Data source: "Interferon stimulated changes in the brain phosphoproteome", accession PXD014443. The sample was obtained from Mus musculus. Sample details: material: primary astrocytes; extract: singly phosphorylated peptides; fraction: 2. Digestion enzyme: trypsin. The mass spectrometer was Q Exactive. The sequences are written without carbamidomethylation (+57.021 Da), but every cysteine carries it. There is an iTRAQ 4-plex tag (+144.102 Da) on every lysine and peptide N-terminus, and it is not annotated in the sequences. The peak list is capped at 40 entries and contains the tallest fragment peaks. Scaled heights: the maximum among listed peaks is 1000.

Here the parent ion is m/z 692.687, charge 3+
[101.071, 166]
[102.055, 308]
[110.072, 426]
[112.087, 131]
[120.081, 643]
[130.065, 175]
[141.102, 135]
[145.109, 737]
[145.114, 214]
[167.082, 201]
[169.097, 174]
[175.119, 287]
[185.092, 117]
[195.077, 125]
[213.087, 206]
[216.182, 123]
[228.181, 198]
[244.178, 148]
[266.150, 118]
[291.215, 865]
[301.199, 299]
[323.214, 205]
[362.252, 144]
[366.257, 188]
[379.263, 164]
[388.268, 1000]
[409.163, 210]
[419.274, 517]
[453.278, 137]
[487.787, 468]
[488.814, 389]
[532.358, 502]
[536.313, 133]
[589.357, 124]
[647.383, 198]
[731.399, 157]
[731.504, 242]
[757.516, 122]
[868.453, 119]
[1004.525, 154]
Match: VFQKNS[Phospho]PMEDLGAK [99%]
Modified residues: phosphorylation on S6
Theoretical neutral mass: 2075.0488 Da
Bond coverage: 8 of 13
Source protein: TBC1 domain family member 9B (Tbc1d9b, Q5SVR0)
Observed mass: 2075.039 Da
Order not shown by the fragments: F2-N5, P7-E9
Assigned peaks: 101.071 = Imm-Q | 102.055 = Imm-E | 120.081 = Imm-F | 145.109 = whole tag | 216.182 = a1 | 244.178 = b1 | 291.215 = y1 | 362.252 = y2 | 419.274 = y3 | 453.278 = b5²⁺ | 487.787 = b6-H3PO4²⁺ | 532.358 = y4 | 536.313 = b7-H3PO4²⁺ | 647.383 = y5 | 1004.525 = y8